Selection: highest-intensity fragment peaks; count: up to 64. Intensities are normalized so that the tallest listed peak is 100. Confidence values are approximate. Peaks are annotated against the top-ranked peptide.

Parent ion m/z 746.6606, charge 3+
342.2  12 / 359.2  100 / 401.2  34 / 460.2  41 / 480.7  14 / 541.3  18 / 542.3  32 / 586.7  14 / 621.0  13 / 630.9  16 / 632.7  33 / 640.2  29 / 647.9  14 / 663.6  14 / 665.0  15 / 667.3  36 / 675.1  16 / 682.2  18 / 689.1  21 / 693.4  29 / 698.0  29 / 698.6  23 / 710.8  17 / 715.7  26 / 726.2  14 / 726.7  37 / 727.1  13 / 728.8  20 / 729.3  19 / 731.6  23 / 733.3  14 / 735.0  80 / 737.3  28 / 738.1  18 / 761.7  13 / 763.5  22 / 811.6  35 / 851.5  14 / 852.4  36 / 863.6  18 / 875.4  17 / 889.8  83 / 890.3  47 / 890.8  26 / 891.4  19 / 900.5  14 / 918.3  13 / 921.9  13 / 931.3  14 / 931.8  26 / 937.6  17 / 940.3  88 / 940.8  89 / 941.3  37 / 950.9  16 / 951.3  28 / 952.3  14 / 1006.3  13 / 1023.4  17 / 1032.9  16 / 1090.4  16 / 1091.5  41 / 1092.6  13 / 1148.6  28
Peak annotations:
| m/z | ion |
|---|---|
| 359.2 | y3 |
| 460.2 | y4 |
| 1090.4 | y9 |
| 675.1 | y11^2 |
| 1148.6 | b10 |
| 761.7 | b13^2 |
| 889.8 | b15^2 |
| 940.8 | b16^2 |
| 342.2 | y3-17 |
Shortlist:
1. LPEYSQTAEEEEDQETPSR, 0.90
Elemental formula: C92H140N24O41
Monoisotopic mass: 2236.9608 Da
Precursor error: -0.4 ppm
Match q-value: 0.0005
Protein's organism: Mus musculus
Observed mass: 2236.960 Da
Residues whose order the peaks leave open: L1-A8, E11-D13, Q14-E15, P17-R19

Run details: The material is from Mus musculus. Sample conditions: material: retina. Enzyme: trypsin. The instrument was Orbitrap Eclipse, and the fragmentation method was CID. The fragment scans are low resolution (about ±0.5 m/z).